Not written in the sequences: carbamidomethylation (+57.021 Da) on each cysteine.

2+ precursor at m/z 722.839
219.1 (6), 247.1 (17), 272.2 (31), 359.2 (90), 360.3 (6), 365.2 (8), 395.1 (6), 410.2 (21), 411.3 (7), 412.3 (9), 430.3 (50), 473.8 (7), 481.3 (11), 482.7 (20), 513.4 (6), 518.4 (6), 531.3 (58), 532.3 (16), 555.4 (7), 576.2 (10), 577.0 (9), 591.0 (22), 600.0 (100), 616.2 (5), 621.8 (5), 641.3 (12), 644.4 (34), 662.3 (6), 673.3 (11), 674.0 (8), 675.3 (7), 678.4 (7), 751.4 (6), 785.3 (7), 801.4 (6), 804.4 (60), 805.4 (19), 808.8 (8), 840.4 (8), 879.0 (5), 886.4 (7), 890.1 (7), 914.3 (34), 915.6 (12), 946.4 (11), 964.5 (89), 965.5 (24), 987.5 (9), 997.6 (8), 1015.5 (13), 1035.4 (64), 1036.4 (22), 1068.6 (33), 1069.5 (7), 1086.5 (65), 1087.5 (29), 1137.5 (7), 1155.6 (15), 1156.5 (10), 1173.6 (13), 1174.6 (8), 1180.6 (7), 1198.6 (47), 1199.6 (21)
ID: VFYACCLTASPR [99%]
Mods: only the fixed ones; Elemental formula: C63H97N17O18S2; Bond coverage: 10 of 11; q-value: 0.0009; Neutral mass: 1443.663 Da; Order taken from the database: P11-R12
Fragment matches:
219.1 6 a2
247.1 17 b2
272.2 31 y2
359.2 90 y3
360.3 6 y3 M+1
365.2 8 ?
395.1 6 ?
410.2 21 b3
411.3 7 b3 M+1
412.3 9 y4-H2O
430.3 50 y4
473.8 7 y8-H2O(2+)
481.3 11 b4
482.7 20 y8(2+)
513.4 6 y5-H2O
518.4 6 y9(2+)
531.3 58 y5
532.3 16 y5 M+1
555.4 7 ?
576.2 10 ?
577.0 9 ?
591.0 22 y10-H2O(2+)
600.0 100 y10(2+)
616.2 5 ?
621.8 5 ?
641.3 12 b5
644.4 34 y6
662.3 6 ?
673.3 11 y11(2+)
674.0 8 ?
675.3 7 ?
678.4 7 ?
751.4 6 ?
785.3 7 ?
801.4 6 b6
804.4 60 y7
805.4 19 y7 M+1
808.8 8 ?
840.4 8 ?
879.0 5 ?
886.4 7 a7
890.1 7 ?
914.3 34 b7
915.6 12 ?
946.4 11 y8-H2O
964.5 89 y8
965.5 24 y8 M+1
987.5 9 ?
997.6 8 ?
1015.5 13 b8
1035.4 64 y9
1036.4 22 y9 M+1
1068.6 33 b9-H2O
1069.5 7 b9-H2O M+1
1086.5 65 b9
1087.5 29 b9 M+1
1137.5 7 ?
1155.6 15 ?
1156.5 10 ?
1173.6 13 b10
1174.6 8 b10 M+1
1180.6 7 y10-H2O
1198.6 47 y10
1199.6 21 y10 M+1

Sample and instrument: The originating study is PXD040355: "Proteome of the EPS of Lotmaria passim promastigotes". The study characterises the protein composition of extracellular polymeric substances (EPS) with extracellular vesicles secreted by promastigotes of the honeybee trypanosomatid parasite Lotmaria passim. EPS from late-log cultures was collected by ultracentrifugation and profiled by LC-MS/MS, and the protein list was compared with published vesicle proteomes of other trypanosomatids. Sample details: organism: Lotmaria passim; material: extracellular polymeric substances with extracellular vesicles from promastigotes; time: late-log phase; extract: 100,000 x g ultracentrifugation pellet, in-gel trypsin digest. Digestion protease: trypsin. These are CID spectra acquired on LTQ Orbitrap Velos. MS2 resolution: low (0.5 m/z tolerance).